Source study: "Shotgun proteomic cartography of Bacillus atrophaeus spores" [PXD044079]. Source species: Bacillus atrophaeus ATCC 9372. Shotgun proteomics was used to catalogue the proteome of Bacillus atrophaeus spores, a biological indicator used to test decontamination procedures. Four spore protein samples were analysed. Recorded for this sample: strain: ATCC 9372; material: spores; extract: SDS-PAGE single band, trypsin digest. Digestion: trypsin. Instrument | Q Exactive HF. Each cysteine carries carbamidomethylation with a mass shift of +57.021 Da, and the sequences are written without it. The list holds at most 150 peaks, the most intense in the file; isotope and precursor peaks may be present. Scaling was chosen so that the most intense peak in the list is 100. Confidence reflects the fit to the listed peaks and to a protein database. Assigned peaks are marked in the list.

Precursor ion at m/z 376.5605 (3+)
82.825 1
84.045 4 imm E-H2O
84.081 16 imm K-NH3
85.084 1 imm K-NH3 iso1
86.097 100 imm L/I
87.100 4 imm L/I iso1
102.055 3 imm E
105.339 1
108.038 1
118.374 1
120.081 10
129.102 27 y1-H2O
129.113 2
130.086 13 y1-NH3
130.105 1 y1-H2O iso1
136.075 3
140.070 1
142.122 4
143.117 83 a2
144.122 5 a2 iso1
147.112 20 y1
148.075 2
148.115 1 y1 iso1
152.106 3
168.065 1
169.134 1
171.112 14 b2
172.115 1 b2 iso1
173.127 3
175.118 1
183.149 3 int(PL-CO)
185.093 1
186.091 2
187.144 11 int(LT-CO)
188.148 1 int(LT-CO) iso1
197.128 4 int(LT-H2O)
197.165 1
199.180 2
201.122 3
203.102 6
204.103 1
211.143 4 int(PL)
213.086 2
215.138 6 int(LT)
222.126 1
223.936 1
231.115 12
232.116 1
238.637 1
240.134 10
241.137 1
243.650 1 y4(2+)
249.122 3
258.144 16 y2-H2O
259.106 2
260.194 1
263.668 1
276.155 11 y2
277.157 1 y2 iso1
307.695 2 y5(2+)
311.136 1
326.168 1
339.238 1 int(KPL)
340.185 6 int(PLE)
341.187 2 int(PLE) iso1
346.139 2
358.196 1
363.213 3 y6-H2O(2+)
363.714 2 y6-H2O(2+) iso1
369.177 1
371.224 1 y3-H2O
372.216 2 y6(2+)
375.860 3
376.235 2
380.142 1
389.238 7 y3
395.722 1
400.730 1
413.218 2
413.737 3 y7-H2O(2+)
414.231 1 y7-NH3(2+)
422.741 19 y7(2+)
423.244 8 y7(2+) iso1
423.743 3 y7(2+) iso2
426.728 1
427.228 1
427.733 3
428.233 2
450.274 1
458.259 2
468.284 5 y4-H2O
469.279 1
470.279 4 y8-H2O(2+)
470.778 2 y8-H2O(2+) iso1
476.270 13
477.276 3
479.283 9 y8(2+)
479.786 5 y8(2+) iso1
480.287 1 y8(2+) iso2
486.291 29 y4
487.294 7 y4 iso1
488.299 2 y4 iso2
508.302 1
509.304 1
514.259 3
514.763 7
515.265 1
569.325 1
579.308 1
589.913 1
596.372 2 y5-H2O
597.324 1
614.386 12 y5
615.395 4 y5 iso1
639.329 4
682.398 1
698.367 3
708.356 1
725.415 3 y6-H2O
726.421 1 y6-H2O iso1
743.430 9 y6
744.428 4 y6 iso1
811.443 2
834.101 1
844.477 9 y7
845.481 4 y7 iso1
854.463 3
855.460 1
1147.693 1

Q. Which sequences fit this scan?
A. GLLTEKPLEK
Match confidence: 99%

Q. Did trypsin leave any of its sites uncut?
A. The peptide contains none.

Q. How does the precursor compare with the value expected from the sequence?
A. Error -0.1 ppm vs. calculated m/z 376.5605.

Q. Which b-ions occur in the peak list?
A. b2.

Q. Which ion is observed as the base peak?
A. m/z 86.097 is imm L/I: the immonium ion of leucine or isoleucine.